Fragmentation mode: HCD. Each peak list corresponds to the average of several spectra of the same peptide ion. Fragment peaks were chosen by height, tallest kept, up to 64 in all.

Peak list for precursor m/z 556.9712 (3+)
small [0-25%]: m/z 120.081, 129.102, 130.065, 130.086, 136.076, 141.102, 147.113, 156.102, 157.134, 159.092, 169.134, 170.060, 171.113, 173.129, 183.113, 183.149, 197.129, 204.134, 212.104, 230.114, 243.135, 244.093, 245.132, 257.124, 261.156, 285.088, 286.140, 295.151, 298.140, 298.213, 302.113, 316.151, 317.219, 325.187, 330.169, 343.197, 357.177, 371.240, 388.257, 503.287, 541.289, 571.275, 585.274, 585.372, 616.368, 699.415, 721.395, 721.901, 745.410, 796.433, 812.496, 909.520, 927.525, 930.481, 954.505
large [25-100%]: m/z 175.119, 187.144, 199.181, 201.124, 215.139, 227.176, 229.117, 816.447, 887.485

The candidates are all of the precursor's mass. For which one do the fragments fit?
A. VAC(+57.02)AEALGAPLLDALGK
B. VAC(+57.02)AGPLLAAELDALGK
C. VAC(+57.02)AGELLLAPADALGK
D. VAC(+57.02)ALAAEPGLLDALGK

B fits best. Matching b and y ions: 7 for A, 10 for B, 7 for C and 7 for D.

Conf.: 99%
Annotated peaks:
ion	m/z
y1-H2O	129.102
y1-NH3	130.086
y1	147.113
b2	171.113
y2	204.134
LLA internal	298.213
y3	317.219
DALG internal	357.177
y4	388.257
y5	503.287
y6	616.368
y7	745.410
y8	816.447
y9	887.485